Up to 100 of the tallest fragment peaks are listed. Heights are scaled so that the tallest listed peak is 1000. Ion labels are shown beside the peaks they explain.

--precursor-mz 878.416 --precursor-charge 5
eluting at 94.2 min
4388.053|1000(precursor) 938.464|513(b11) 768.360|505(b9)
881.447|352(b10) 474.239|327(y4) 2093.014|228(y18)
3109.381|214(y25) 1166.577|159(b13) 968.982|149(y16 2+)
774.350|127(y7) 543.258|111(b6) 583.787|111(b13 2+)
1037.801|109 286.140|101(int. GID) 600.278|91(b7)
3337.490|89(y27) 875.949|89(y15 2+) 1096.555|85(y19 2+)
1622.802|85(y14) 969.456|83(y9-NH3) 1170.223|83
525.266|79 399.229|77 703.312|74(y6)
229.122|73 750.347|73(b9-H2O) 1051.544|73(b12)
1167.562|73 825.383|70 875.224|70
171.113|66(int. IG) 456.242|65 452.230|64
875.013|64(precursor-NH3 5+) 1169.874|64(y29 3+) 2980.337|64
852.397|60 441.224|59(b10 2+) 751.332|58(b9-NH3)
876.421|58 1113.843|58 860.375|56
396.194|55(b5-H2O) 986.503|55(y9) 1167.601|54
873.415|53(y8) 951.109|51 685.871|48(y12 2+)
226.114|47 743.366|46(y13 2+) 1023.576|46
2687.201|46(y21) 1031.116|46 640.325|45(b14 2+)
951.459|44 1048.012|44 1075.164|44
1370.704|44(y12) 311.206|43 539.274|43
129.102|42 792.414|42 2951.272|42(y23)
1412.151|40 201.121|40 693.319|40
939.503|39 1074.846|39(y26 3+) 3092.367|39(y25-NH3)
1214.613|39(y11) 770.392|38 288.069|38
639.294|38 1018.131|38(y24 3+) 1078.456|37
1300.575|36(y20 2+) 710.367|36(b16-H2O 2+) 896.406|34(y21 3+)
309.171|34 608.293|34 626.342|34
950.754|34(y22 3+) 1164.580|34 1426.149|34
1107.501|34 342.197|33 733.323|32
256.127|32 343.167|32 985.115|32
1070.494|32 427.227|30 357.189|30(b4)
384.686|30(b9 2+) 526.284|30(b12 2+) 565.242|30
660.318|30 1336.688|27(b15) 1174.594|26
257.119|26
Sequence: GGNKGEGPAIGIDLGTTYSC(gsh)VGVWQHDRVEIVANDQGNR (90%)
PTMs: glutathionylation on C20 | Chemical formula: C183H287N57O65S2 | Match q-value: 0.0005

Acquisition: Conditions of this sample: organism: Hordeum vulgare; strain: Golden Promise; material: embryo; extract: phosphopeptide enrichment (HAMMOC, titania). Digestion was done with trypsin. The spectra were recorded on TripleTOF 5600.